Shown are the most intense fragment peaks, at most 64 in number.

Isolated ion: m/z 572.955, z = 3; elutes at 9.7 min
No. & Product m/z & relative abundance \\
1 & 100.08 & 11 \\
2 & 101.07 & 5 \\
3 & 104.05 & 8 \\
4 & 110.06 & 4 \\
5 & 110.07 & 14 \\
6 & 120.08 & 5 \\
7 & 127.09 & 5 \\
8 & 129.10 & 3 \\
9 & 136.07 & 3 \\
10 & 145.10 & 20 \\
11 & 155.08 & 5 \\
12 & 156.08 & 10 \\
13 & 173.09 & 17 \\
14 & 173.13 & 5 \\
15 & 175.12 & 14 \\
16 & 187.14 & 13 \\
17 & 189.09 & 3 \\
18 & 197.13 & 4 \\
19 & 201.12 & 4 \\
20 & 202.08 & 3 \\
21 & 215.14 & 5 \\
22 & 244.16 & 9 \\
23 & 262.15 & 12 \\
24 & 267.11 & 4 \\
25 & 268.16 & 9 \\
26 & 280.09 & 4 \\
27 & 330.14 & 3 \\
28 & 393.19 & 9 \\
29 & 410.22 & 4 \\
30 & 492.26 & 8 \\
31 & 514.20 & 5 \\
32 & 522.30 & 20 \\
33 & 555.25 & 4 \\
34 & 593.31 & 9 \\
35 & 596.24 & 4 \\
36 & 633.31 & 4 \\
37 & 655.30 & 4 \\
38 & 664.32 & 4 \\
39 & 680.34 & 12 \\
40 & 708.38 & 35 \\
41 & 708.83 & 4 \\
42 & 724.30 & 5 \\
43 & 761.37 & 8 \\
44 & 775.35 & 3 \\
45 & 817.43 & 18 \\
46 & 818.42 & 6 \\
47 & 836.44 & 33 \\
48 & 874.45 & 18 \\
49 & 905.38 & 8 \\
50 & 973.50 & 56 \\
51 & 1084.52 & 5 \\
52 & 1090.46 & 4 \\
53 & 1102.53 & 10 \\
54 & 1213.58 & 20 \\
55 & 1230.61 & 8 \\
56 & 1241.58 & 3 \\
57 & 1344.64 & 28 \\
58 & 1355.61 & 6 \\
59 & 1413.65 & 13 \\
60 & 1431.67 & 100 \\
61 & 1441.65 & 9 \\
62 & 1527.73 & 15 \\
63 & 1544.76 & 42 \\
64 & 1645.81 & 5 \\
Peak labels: [(101.07, "immonium Q"), (110.07, "immonium H"), (120.08, "immonium F"), (145.10, "a2+"), (155.08, "b2-H2O+"), (173.09, "b2+"), (173.13, "int LS-CO"), (175.12, "y1+"), (187.14, "int TL-CO"), (197.13, "int TL-H2O"), (201.12, "int LS"), (202.08, "int SN"), (215.14, "int TL"), (262.15, "y2+"), (268.16, "b3-H2O+"), (330.14, "int SNQ"), (522.30, "y4+"), (708.38, "y5+"), (836.44, "y6+"), (973.50, "y7+"), (1084.52, "y8-H2O+"), (1102.53, "y8+"), (1213.58, "y9-NH3+"), (1230.61, "y9+"), (1344.64, "y10+"), (1413.65, "y11-H2O+"), (1431.67, "y11+"), (1527.73, "y12-NH3+"), (1544.76, "y12+"), (1645.81, "y13+")]
Best candidate: ATLSNQEHQWLFSR
Confidence: firm
Chemical formula: C76H113N23O23 | Matched intensity: 70% | Residues whose order the peaks leave open: L11-F12

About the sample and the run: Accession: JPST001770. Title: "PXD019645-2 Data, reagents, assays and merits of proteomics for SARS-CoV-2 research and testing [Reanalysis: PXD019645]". Peptides were generated by digestion with trypsin. The instrument used was Orbitrap Fusion Lumos.